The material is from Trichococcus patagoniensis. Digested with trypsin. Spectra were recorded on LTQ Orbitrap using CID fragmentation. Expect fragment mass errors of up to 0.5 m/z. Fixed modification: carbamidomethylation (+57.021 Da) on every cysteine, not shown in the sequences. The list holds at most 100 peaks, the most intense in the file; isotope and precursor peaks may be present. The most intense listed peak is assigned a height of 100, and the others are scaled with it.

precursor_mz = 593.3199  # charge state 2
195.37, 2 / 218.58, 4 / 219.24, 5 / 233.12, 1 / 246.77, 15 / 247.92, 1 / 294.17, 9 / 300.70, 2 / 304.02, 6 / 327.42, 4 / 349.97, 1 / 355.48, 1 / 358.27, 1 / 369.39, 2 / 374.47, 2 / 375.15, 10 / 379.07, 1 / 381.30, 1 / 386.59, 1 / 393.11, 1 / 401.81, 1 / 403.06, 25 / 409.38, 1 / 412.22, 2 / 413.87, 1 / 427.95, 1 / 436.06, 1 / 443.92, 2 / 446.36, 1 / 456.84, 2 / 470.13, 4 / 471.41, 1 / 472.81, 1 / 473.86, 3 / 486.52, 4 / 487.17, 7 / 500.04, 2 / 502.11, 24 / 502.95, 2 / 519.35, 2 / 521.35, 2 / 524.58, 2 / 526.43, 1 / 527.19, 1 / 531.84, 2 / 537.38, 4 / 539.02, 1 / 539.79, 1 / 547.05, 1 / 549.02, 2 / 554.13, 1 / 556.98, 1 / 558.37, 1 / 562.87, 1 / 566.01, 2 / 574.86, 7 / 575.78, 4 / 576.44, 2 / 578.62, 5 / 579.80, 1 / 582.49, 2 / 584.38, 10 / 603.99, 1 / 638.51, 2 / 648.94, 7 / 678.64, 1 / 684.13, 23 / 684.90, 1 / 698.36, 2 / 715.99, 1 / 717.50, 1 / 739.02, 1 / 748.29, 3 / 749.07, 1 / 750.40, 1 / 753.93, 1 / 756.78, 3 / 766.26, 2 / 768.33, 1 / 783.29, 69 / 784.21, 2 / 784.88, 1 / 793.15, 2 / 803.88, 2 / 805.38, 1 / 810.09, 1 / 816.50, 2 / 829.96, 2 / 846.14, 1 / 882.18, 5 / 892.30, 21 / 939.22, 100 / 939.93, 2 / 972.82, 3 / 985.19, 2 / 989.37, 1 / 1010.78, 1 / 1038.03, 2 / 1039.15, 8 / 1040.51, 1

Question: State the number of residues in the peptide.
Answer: 10 amino acid residues.

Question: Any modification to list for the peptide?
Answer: No, none.

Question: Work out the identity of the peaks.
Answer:
| m/z | ion |
|---|---|
| 294.17 | y2 +FK |
| 684.13 | y5 +FQD |
| 783.29 | y6 +V |
| 882.18 | y7 +V |
| 939.22 | y8 +G |
| 470.13 | y8^2 |
| 246.77 | b2 +FV |
| 304.02 | b3 +G |
| 403.06 | b4 +V |
| 502.11 | b5 +V |
| 892.30 | b8 +FQD |
| 1039.15 | b9 +F |
| 375.15 | a4 |
| 584.38 | precursor-18^2 |
| 502.95 | b5 13C |
| 784.21 | y6 13C |

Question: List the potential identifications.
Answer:
- FVGVVFQDFK: confident

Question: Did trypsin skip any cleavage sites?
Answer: No missed sites.

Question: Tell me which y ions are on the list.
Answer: y2, y5, y6, y7 and y8.

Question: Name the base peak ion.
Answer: m/z 939.22 is labelled y8, which refers to the last 8 residues (GVVFQDFK), charge 1+.

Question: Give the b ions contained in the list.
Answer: b2, b3, b4, b5, b8 and b9.